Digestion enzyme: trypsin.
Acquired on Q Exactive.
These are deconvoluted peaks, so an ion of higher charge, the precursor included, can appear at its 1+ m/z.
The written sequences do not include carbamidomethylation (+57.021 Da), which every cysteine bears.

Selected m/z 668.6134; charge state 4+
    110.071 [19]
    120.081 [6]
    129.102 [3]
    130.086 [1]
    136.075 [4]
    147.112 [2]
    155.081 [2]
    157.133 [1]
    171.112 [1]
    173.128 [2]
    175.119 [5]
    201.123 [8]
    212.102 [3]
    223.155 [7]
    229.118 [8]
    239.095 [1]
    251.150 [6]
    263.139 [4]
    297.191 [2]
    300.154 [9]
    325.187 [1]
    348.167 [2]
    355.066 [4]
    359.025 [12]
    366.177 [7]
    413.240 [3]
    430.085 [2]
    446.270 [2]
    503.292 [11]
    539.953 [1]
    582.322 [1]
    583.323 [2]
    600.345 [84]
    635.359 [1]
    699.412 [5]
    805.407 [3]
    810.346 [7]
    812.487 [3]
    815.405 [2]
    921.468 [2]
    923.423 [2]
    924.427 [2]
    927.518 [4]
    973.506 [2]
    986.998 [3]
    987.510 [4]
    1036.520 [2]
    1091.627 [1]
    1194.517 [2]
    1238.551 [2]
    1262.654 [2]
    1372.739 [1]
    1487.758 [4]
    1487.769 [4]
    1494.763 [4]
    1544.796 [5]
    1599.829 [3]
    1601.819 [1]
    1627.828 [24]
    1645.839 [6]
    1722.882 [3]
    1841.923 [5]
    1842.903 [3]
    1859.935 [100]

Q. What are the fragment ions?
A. 175.119 -> y1 +R | 446.270 -> y4 +GLT | 503.292 -> y5 +G | 600.345 -> y6 +P | 699.412 -> y7 +V | 812.487 -> y8 +I | 927.518 -> y9 +D | 251.150 -> b2 +HI | 366.177 -> b3 +D | 635.359 -> b5 +LR | 1091.627 -> b9 | 1372.739 -> b12 +SHG | 1487.769 -> b13 +D | 1544.796 -> b14 +G | 1645.839 -> b15 +T | 1859.935 -> b17 +VD | 986.998 -> b18++ +I | 583.323 -> y6-NH3 | 348.167 -> b3-H2O | 1627.828 -> b15-H2O | 1841.923 -> b17-H2O | 1842.903 -> b17-NH3 | 921.468 -> b17-H2O++ | 223.155 -> a2 | 155.081 -> PG internal | 171.112 -> GL internal | 173.128 -> LS-CO internal | 201.123 -> LS internal | 212.102 -> PGG internal | 229.118 -> ID internal | 325.187 -> PGGL internal | 110.071 -> immonium H | 120.081 -> immonium F

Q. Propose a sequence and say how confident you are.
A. HIDLRPFVLSHGDGTVDIVPGGLTR
How sure: 99%

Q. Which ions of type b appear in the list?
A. b2, b3, b5, b9, b12, b13, b14, b15, b17 and b18.

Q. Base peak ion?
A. The peak at m/z 1859.935 is the ion b17, which here means the first 17 residues (HIDLRPFVLSHGDGTVD), charge 1+.

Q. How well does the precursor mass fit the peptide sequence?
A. Expected m/z 668.6133; deviation +0.1 ppm.